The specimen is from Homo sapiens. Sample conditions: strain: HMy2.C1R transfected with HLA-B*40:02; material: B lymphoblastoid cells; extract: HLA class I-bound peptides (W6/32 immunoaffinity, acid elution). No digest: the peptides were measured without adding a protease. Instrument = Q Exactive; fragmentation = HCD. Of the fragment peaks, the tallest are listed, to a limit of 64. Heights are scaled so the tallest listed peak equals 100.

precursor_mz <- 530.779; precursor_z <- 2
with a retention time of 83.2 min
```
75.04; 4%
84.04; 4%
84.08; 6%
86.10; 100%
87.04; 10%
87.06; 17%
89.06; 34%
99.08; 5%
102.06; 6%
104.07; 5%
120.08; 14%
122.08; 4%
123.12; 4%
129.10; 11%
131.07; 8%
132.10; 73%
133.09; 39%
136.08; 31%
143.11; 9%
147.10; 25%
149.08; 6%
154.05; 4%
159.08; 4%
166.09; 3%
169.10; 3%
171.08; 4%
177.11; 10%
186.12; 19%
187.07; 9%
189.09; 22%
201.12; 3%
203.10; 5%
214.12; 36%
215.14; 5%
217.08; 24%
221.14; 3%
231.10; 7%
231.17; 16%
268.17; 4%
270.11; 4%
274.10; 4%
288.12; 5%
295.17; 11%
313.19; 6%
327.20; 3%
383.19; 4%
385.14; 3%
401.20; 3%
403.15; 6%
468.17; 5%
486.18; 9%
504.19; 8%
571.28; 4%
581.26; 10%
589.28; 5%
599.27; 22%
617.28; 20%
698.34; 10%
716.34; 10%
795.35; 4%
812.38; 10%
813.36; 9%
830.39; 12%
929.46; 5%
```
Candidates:
- SEGETIVNVL - very strong
Formula: C45H77N11O18
Calculated monoisotopic mass: 1059.5448 Da
Matched intensity: 64%
Backbone bonds with an ion: 8 of 9
Source protein: Disco-interacting protein 2 homolog B (DIP2B, Q9P265)
Location: 550-559
Observed mass: 1059.543 Da
Assigned peaks: 84.04 -> immonium E-H2O; 86.10 -> immonium L/I; 87.06 -> immonium N; 102.06 -> immonium E; 132.10 -> y(1); 159.08 -> internal EG-CO; 186.12 -> internal VN-CO; 187.07 -> internal EG; 189.09 -> a(2); 203.10 -> internal ET-CO; 214.12 -> internal VN; 215.14 -> internal TI; 217.08 -> b(2); 231.10 -> internal ET; 231.17 -> y(2); 270.11 -> internal GET-H2O; 274.10 -> b(3); 288.12 -> internal GET; 313.19 -> internal VNV; 327.20 -> y(3)-H2O; 385.14 -> b(4)-H2O; 401.20 -> internal GETI; 403.15 -> b(4); 486.18 -> b(5)-H2O; 504.19 -> b(5); 589.28 -> a(6); 599.27 -> b(6)-H2O; 617.28 -> b(6); 698.34 -> b(7)-H2O; 716.34 -> b(7); 812.38 -> b(8)-H2O; 813.36 -> b(8)-NH3; 830.39 -> b(8); 929.46 -> b(9)